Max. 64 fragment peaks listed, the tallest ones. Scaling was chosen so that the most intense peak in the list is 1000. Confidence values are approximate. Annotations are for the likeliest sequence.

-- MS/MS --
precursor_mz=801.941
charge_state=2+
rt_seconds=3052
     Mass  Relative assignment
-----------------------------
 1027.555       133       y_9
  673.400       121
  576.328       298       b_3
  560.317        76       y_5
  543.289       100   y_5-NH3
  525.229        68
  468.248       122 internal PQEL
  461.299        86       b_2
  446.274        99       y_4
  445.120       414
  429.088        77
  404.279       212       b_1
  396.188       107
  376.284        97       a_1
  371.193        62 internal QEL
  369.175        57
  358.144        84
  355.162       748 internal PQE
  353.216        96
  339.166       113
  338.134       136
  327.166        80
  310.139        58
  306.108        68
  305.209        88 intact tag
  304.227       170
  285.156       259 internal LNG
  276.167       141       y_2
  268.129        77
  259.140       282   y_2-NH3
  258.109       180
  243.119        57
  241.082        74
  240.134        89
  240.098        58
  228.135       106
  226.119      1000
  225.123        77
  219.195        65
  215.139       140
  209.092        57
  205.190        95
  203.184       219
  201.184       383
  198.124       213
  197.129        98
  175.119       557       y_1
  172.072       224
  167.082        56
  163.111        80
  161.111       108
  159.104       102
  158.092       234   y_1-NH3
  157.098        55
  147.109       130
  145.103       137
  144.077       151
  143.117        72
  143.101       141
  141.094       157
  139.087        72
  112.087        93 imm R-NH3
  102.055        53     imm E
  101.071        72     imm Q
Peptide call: [+304.2054]-VGDPQELNGITR, 99%
Modifications: an iTRAQ 8-plex tag on the N-terminus | Cleavages seen: 7 of 11 | Source protein: Fatty acid synthase (Fasn, P12785)

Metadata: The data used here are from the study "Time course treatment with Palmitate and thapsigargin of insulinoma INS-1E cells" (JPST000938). Derived from Rattus rattus. Sample details: material: INS-1E insulinoma cells; strain: INS-1E. Peptides were produced with trypsin as the protease. Mass spectrometer LTQ Orbitrap Velos, fragmentation HCD.